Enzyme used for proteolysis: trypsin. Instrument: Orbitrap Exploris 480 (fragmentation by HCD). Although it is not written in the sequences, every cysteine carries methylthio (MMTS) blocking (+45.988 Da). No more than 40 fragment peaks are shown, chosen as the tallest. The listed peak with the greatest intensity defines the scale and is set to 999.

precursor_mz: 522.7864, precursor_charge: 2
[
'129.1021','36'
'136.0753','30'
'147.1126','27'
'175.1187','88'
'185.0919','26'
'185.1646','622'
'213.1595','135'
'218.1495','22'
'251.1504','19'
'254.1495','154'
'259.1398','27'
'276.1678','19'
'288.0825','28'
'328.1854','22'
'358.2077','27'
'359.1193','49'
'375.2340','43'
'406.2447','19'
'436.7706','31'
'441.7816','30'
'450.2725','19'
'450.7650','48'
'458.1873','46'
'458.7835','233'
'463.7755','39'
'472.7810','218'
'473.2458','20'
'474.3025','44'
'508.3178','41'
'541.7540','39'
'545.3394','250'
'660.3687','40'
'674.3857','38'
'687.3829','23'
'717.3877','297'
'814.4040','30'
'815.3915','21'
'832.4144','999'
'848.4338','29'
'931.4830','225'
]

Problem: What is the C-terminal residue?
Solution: Arginine (R).

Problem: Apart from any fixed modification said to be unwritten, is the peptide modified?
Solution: None.

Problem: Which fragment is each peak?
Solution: 175.1187 y1, 276.1678 y2, 375.2340 y3, 474.3025 y4, 545.3394 y5, 660.3687 y6, 717.3877 y7, 832.4144 y8, 931.4830 y9, 213.1595 b2, 328.1854 b3, 259.1398 y2-NH3, 358.2077 y3-NH3, 814.4040 y8-H2O, 815.3915 y8-NH3, 185.1646 a2, 288.0825 internal DGD, 359.1193 internal DGDA

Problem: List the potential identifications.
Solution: IVDGDAVVTR
Conf.: almost certain, 99%